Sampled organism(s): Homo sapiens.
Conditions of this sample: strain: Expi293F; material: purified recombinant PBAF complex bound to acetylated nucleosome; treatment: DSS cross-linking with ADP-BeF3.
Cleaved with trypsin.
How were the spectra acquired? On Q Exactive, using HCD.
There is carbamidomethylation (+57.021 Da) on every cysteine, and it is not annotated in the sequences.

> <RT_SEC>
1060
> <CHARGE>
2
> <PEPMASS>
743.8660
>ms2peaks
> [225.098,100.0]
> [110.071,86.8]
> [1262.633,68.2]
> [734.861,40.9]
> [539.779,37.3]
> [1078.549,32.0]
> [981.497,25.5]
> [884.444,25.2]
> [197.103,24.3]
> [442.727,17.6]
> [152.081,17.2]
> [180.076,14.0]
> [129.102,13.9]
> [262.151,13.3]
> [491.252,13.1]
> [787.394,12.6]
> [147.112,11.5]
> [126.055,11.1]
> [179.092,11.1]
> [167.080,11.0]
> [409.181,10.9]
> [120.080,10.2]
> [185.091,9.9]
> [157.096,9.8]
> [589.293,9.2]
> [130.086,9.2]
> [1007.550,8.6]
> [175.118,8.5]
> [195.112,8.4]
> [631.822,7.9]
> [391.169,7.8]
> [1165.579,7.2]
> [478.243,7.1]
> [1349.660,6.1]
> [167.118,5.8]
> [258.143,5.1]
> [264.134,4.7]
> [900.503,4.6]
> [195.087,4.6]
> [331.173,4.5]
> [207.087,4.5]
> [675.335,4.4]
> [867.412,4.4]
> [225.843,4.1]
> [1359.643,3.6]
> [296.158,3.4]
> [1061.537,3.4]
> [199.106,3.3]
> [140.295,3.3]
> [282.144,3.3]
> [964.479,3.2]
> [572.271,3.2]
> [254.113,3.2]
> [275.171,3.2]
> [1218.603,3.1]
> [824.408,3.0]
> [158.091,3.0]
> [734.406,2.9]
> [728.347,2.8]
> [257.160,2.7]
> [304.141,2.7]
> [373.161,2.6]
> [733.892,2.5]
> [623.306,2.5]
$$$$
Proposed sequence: HSPSPPPPTPTESR
Certainty: 0.99
PTMs: none
Chemical formula: C64H99N19O22
Calculated mass: 1485.7212 Da
Share of listed intensity explained: 79%
Taxon: Homo sapiens
Residues the ladder does not order: P8-T9, P10-E12
Identified fragments: 175.118 [y1] | 262.151 [y2] | 589.293 [y5] | 787.394 [y7] | 884.444 [y8] | 442.727 [y8^2] | 981.497 [y9] | 491.252 [y9^2] | 1078.549 [y10] | 539.779 [y10^2] | 1165.579 [y11] | 1262.633 [y12] | 631.822 [y12^2] | 1349.660 [y13] | 675.335 [y13^2] | 225.098 [b2] | 409.181 [b4] | 158.091 [y1-NH3] | 572.271 [y5-NH3] | 867.412 [y8-NH3] | 964.479 [y9-NH3] | 623.306 [y12-NH3^2] | 207.087 [b2-H2O] | 304.141 [b3-H2O] | 391.169 [b4-H2O] | 197.103 [a2] | 734.861 [p-H2O^2] | 157.096 [SP-CO internal] | 167.080 [SP-H2O internal] | 167.118 [PP-CO internal] | 185.091 [SP internal] | 195.112 [PP internal] | 199.106 [PT internal] | 264.134 [PSP-H2O internal] | 282.144 [PSP internal] | 296.158 [PPT internal] | 110.071 [immonium H]